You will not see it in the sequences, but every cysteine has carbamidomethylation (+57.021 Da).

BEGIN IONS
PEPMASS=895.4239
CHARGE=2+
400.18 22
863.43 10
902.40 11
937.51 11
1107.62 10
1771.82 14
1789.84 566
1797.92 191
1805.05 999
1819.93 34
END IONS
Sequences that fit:
1) NEGVIEFVSYSDM(+15.99)KR	0.60
Assigned peaks: 902.40 = y(7), 400.18 = b(4), 863.43 = p-CH4SO 2+, 1789.84 = p

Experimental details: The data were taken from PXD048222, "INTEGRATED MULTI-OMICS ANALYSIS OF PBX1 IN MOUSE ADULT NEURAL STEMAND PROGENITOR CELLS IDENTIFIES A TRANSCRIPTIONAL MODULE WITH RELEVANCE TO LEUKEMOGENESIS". The specimen is from Mus musculus. The protease here was trypsin. MS used: timsTOF Pro 2. The peak lists were processed by MaxQuant, which moves fragments of known charge to their 1+ m/z.